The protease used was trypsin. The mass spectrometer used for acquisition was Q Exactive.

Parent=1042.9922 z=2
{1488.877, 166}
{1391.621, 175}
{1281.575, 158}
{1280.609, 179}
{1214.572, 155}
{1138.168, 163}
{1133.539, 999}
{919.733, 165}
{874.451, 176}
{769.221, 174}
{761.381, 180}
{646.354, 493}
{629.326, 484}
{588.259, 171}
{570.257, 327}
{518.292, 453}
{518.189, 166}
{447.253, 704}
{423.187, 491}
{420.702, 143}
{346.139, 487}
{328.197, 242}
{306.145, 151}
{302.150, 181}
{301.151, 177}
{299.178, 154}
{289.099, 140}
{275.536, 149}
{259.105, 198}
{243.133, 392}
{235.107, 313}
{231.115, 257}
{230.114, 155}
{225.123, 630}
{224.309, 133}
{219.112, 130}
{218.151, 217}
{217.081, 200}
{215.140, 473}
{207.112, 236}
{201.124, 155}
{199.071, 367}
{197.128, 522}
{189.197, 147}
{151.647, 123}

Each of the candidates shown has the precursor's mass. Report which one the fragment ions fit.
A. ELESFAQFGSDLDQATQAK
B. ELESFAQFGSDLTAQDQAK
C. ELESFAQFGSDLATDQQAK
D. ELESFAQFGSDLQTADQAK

(A)
Compare the matched b and y ions: 9 for A, 6 for B, 6 for C and 6 for D.

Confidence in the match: near certain
Interpreted peaks: 199.07 = internal ES-H2O; 201.12 = y2-NH3; 207.11 = internal SF-CO; 215.14 = a2; 217.08 = internal ES; 218.15 = y2; 219.11 = internal FA; 225.12 = b2-H2O; 230.11 = internal TQ; 235.11 = internal SF; 243.13 = b2; 301.15 = internal QAT; 306.15 = internal SFA; 328.20 = y3-H2O; 447.25 = y4; 518.29 = y5; 588.26 = b5-H2O; 629.33 = y6-NH3; 646.35 = y6; 761.38 = y7; 874.45 = y8; 1133.54 = y11; 1280.61 = y12; 1391.62 = y13-NH3